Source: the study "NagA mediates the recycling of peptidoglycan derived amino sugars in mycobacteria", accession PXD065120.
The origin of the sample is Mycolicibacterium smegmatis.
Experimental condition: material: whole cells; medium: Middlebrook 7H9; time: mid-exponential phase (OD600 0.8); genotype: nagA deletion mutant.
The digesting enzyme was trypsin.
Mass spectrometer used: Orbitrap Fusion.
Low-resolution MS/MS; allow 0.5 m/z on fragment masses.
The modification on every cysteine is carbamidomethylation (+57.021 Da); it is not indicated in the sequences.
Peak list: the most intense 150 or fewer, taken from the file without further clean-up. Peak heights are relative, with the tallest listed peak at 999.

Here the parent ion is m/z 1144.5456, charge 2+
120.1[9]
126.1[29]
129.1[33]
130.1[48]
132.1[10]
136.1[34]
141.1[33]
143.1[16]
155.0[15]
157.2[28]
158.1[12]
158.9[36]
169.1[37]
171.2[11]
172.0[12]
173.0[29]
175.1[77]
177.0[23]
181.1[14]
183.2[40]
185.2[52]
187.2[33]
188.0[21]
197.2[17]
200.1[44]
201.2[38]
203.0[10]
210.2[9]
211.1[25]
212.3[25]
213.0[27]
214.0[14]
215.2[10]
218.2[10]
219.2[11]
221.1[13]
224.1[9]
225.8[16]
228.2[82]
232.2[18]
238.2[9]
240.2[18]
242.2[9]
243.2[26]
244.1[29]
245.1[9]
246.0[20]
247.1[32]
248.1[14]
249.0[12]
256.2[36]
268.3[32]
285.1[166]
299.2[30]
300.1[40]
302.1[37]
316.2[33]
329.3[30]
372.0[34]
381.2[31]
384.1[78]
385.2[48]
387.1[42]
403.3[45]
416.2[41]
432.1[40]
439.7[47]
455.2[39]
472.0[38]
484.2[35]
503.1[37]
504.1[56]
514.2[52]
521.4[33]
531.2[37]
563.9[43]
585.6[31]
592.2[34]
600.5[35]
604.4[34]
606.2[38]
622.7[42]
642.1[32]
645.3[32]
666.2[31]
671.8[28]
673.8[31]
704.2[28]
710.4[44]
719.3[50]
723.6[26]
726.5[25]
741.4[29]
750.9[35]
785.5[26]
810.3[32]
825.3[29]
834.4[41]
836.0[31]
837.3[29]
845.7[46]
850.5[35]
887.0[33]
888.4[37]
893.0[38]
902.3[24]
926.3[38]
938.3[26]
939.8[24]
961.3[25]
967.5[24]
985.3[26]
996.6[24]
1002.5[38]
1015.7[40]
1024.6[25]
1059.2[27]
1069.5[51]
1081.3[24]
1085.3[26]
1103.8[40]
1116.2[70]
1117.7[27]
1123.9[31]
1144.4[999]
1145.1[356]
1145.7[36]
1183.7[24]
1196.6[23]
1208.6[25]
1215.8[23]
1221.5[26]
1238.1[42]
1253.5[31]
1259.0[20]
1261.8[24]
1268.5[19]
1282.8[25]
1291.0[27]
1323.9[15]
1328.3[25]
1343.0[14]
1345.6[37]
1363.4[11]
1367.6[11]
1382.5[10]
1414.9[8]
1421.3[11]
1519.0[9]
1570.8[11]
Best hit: VQGVVFGQQYLMLDYDCPR (99%)
PTMs: only the fixed ones
Theoretical neutral mass: 2287.0766 Da
Precursor error: +0.0 ppm
Explained intensity: 13%
Stretches of unproven order: V1-Q2, V5-Q9, Y10-L11, Y15-D16, C17-P18
Ions assigned: 120.1 imm F; 136.1 imm Y; 157.2 y1-H2O; 175.1 y1; 200.1 a2; 210.2 b2-H2O; 211.1 b2-NH3; 228.2 b2; 285.1 b3; 384.1 b4; 432.1 y3; 710.4 y5; 825.3 y6; 938.3 y7; 1069.5 y8; 1345.6 y10